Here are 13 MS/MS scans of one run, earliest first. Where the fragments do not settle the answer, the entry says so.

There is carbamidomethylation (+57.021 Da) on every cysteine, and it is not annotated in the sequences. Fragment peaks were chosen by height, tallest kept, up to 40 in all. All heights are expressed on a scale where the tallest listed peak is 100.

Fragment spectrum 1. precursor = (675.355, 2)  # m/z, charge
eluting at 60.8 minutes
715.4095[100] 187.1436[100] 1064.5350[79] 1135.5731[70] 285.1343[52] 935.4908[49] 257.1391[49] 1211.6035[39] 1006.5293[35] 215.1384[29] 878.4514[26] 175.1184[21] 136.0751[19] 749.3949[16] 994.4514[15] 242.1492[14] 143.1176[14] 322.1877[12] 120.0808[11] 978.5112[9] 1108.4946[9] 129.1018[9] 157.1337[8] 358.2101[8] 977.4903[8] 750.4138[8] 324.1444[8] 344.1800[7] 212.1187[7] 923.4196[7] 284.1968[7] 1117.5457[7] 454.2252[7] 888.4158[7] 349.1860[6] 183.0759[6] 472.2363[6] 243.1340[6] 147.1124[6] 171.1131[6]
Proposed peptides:
  TIEAGYPGVLSSR [99%]
Marked peaks:
* 136.0751 = Imm-Y
* 175.1184 = y1
* 187.1436 = a2
* 215.1384 = b2
* 243.1340 = int. IE
* 344.1800 = b3
* 349.1860 = y3
* 358.2101 = y7^2
* 454.2252 = b5-18
* 472.2363 = b5
* 715.4095 = y7
* 935.4908 = y9
* 1006.5293 = y10
* 1135.5731 = y11

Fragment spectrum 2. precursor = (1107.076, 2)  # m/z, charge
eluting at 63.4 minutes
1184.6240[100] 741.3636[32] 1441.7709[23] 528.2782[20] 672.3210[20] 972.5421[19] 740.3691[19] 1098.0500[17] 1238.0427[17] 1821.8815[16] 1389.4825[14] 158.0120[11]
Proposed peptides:
  VSQDLEVEKPDASPTSLQLR via the M+1 peak [60%]
Marked peaks:
* 672.3210 = b6
* 972.5421 = y9
* 1098.0500 = precursor-17^2
* 1184.6240 = y11
* 1441.7709 = y13

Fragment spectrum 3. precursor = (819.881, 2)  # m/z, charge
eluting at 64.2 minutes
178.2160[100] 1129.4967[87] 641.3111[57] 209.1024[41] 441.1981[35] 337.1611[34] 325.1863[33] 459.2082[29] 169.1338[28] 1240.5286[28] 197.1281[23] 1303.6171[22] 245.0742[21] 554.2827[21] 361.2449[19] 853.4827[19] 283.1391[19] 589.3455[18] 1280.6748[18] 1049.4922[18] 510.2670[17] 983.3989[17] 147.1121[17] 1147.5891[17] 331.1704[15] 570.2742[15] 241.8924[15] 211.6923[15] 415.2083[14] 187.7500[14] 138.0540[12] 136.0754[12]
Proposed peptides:
  NAPVQPFEDPEHMK [85%]
Marked peaks:
* 147.1121 = y1
* 283.1391 = b3
* 325.1863 = int. PVQ
* 415.2083 = y3
* 510.2670 = b5
* 641.3111 = y5
* 1129.4967 = y9
* 1240.5286 = y10-17

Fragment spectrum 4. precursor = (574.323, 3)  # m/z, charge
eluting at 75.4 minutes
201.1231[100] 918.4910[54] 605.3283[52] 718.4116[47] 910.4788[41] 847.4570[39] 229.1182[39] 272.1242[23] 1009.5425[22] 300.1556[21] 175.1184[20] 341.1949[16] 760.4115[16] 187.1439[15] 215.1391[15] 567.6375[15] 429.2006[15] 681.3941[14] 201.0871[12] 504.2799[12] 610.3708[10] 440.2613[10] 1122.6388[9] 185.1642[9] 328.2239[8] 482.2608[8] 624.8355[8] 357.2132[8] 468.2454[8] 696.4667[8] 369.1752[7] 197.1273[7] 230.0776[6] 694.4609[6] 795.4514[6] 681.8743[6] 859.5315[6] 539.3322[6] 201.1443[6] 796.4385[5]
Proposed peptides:
  VGDITILVN[+0.9840]NAAVVHGK [65%]
  VGDITILVNN[+0.9840]AAVVHGK [30%]
Marked peaks, taking the likeliest candidate:
* 272.1242 = b3
* 328.2239 = int. ITI
* 341.1949 = y3
* 440.2613 = y4
* 468.2454 = b5-18
* 539.3322 = y5
* 610.3708 = y6
* 795.4514 = y8
* 910.4788 = y9
* 1009.5425 = y10
* 1122.6388 = y11

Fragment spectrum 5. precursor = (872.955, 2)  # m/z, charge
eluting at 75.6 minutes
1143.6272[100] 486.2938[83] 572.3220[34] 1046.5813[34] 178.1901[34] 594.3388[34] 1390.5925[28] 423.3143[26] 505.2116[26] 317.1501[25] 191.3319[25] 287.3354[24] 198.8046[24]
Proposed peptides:
  MLPVCPPGAGGLPPPQR via the M+1 peak [60%]
Marked peaks:
* 572.3220 = y12^2
* 594.3388 = y5
* 1046.5813 = y11
* 1143.6272 = y12

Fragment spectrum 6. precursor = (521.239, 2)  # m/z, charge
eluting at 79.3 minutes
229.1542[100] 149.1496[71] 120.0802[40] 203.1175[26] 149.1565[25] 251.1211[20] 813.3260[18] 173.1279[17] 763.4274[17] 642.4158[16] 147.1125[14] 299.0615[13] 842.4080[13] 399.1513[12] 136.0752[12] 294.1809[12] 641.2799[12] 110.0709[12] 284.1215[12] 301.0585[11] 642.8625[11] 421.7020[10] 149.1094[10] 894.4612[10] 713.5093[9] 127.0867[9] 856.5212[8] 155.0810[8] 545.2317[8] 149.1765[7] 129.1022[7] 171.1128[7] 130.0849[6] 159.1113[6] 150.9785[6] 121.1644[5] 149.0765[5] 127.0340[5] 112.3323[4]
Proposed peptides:
  GPEDEIGDPL [99%]
Marked peaks:
* 127.0867 = a2
* 155.0810 = b2
* 229.1542 = y2
* 284.1215 = b3
* 399.1513 = b4
* 641.2799 = b6
* 813.3260 = b8

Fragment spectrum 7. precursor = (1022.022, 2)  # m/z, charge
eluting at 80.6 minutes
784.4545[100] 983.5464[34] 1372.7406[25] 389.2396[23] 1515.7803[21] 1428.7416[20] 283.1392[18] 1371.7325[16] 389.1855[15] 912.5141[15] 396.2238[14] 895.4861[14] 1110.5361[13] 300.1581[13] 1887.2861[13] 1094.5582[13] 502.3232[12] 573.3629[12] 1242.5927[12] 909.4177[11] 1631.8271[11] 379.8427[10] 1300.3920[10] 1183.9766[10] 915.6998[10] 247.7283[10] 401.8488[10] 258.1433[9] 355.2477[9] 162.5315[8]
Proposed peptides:
  IGIEDSGPYQAQPNAILEK [99%]
Marked peaks:
* 258.1433 = y2-18
* 283.1392 = int. PNA
* 389.2396 = y3
* 396.2238 = int. PNAI
* 502.3232 = y4
* 573.3629 = y5
* 784.4545 = y7
* 895.4861 = y8-17
* 912.5141 = y8
* 983.5464 = y9
* 1371.7325 = y12
* 1372.7406 = y12 iso1
* 1428.7416 = y13
* 1515.7803 = y14

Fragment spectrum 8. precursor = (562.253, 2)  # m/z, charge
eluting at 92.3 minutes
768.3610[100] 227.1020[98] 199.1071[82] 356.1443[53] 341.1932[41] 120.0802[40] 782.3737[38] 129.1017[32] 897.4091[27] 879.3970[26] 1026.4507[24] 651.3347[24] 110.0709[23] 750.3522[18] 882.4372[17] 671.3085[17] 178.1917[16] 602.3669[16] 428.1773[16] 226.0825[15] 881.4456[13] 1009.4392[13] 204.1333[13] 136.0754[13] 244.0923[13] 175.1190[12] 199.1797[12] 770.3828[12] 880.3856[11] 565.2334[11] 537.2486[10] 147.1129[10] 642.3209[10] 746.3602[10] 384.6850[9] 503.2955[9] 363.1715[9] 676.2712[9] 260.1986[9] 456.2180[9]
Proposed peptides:
  PEEPSQDHGK [99%]
Marked peaks:
* 110.0709 = Imm-H
* 129.1017 = y1-18
* 147.1129 = y1
* 199.1071 = a2
* 204.1333 = y2
* 227.1020 = b2
* 244.0923 = int. QD
* 341.1932 = y3
* 356.1443 = b3
* 384.6850 = y7^2
* 428.1773 = int. PSQD
* 456.2180 = y4
* 565.2334 = int. PSQDH
* 671.3085 = y6
* 750.3522 = y7-18
* 768.3610 = y7
* 879.3970 = y8-18
* 880.3856 = y8-17
* 897.4091 = y8
* 1026.4507 = y9

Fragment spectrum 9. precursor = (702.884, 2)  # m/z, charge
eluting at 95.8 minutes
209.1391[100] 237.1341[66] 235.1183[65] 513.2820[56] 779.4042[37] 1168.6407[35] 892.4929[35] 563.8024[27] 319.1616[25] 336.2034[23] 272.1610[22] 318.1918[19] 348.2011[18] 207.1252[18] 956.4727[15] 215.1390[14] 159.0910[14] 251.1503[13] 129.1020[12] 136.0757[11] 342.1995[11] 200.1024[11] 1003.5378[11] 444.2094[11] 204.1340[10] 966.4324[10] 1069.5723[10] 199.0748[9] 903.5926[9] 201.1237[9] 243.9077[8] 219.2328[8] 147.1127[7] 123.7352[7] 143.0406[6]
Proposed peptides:
  HVVLSQDIPHIF [99%]
Marked peaks:
* 201.1237 = int. LS
* 207.1252 = int. PH-28
* 209.1391 = a2
* 235.1183 = int. PH
* 237.1341 = b2
* 251.1503 = int. HI
* 318.1918 = b3-18
* 336.2034 = b3
* 348.2011 = int. IPH
* 444.2094 = int. LSQD
* 513.2820 = y4
* 563.8024 = b10^2
* 779.4042 = b7
* 892.4929 = b8
* 956.4727 = y8
* 1069.5723 = y9
* 1168.6407 = y10

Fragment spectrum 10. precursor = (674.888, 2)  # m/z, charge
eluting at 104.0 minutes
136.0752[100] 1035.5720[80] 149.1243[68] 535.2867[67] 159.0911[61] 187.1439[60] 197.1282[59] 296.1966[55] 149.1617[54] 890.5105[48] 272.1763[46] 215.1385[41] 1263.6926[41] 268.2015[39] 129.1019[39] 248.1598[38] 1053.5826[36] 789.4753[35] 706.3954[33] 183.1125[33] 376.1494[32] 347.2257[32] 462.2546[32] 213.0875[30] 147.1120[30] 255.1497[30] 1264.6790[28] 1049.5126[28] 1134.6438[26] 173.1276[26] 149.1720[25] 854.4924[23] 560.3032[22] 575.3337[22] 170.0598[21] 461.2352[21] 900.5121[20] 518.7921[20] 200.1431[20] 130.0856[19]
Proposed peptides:
  LTVYT[-18.0106]TLIDVTK [45%]
Marked peaks:
* 129.1019 = y1-18
* 130.0856 = y1-17
* 136.0752 = Imm-Y
* 147.1120 = y1
* 187.1439 = a2
* 197.1282 = b2-18
* 215.1385 = b2
* 248.1598 = y2
* 296.1966 = b3-18
* 347.2257 = y3
* 461.2352 = int. YT[-18.0106]TL
* 462.2546 = y4
* 560.3032 = b5
* 575.3337 = y5
* 789.4753 = y7
* 854.4924 = y8-18
* 1035.5720 = y9
* 1134.6438 = y10

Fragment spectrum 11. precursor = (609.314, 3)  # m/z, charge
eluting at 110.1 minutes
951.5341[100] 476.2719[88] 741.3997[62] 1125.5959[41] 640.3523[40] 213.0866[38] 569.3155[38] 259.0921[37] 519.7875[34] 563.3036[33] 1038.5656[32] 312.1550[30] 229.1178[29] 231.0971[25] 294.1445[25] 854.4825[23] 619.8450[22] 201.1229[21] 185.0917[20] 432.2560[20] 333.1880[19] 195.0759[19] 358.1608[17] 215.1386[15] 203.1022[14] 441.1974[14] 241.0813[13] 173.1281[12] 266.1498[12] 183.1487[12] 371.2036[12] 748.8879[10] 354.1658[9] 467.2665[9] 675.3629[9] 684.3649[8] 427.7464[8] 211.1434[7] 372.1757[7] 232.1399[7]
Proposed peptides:
  ETVEELSSPLTAHVTGR [99%]
Marked peaks:
* 173.1281 = int. TV-28
* 183.1487 = int. PL-28
* 185.0917 = int. SP
* 201.1229 = int. TV
* 203.1022 = a2
* 211.1434 = int. PL
* 213.0866 = b2-18
* 215.1386 = int. LT
* 229.1178 = int. VE
* 231.0971 = b2
* 232.1399 = y2
* 241.0813 = int. EE-18
* 259.0921 = int. EE
* 312.1550 = b3-18
* 333.1880 = y3
* 354.1658 = int. EEL-18
* 358.1608 = int. VEE
* 371.2036 = y7^2
* 372.1757 = int. EEL
* 427.7464 = y8^2
* 432.2560 = y4
* 441.1974 = b4-18
* 467.2665 = y9-18^2
* 476.2719 = y9^2
* 519.7875 = y10^2
* 563.3036 = y11^2
* 569.3155 = y5
* 619.8450 = y12^2
* 640.3523 = y6
* 675.3629 = y13-18^2
* 684.3649 = y13^2
* 741.3997 = y7
* 748.8879 = y14^2
* 854.4825 = y8
* 951.5341 = y9
* 1038.5656 = y10
* 1125.5959 = y11

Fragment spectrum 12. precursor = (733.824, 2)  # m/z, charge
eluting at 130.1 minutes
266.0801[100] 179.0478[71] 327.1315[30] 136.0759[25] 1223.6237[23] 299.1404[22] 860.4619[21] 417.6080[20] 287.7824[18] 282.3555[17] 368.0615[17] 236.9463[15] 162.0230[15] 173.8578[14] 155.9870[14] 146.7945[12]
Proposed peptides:
  YYALCGFGGVLSC [85%]
Marked peaks:
* 136.0759 = Imm-Y
* 179.0478 = y1
* 266.0801 = y2
* 299.1404 = a2
* 327.1315 = b2

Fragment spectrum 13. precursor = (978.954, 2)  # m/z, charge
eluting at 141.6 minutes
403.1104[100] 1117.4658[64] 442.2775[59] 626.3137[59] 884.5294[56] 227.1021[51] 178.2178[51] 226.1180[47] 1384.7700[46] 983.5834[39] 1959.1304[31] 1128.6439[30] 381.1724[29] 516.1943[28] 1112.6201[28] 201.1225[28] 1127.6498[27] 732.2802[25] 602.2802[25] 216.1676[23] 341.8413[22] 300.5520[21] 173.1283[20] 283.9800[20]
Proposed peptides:
  CMQ[-17.0265]LDTTGNLVPAETVQP [40%]
Marked peaks:
* 226.1180 = y2-18
* 227.1021 = y2-17
* 403.1104 = b3
* 516.1943 = b4
* 626.3137 = y6-18
* 732.2802 = b6
* 1117.4658 = b10

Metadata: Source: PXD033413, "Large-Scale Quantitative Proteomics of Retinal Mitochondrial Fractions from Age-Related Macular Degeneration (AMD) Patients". The sample originates from Homo sapiens. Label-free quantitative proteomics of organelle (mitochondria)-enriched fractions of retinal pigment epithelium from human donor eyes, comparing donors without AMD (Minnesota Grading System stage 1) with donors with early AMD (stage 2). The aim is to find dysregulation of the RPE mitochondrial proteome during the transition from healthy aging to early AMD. Sample details: material: retinal pigment epithelium, organelle-enriched fraction; clinical group: no AMD (Minnesota Grading System stage 1). The peptides result from digestion with trypsin. Measurements were performed with Orbitrap Fusion Lumos as the instrument.